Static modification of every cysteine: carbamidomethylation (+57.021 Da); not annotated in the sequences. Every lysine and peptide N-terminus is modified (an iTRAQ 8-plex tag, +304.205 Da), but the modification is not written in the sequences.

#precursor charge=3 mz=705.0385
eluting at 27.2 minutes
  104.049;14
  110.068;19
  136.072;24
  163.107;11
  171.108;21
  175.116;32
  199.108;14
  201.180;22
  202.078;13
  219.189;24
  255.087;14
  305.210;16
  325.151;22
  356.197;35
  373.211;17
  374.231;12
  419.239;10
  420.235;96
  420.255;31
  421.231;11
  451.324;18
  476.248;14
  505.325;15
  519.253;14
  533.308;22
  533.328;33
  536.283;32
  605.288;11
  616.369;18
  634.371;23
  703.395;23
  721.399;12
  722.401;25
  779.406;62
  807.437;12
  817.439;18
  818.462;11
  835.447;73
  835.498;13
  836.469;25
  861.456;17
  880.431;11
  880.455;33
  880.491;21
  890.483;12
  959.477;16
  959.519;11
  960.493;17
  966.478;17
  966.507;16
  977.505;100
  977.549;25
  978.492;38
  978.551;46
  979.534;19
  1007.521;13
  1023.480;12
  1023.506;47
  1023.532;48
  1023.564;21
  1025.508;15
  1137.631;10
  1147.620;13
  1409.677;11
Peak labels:
- 175.116: y1+ +R
- 536.283: y4+ +YPT
- 779.406: y7+ +GSV
- 880.455: y8+ +T
- 977.505: y9+ +P
- 1147.620: y11+ +GL
- 420.235: b1+ +D
- 533.328: b2+ +I
- 634.371: b3+ +T
- 721.399: b4+ +S
- 835.447: b5+ +N
- 966.478: b6+ +M
- 1023.506: b7+ +G
- 356.197: y3-NH3+
- 519.253: y4-NH3+
- 959.477: y9-H2O+
- 960.493: y9-NH3+
- 616.369: b3-H2O+
- 703.395: b4-H2O+
- 817.439: b5-H2O+
- 505.325: a2+
- 199.108: internal-PT
Best match: DITSNMGLPTGSVYPTR
Conf.: very strong
Mods: only the fixed ones | Chemical formula: C84[13C]7H149N24[15N]O30S | Precursor mass error: +5.1 ppm | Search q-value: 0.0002 | Neutral mass: 2112.094 Da | Residues the ladder does not order: G11-V13, Y14-T16

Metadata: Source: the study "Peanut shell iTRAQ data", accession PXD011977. The sample was obtained from Arachis hypogaea. Recorded for this sample: run type: fraction series; material: shell; extract: high-pH reversed-phase peptide fraction; itraq channels: mixed treatment conditions. Proteolysis: trypsin. MS used: TripleTOF 5600.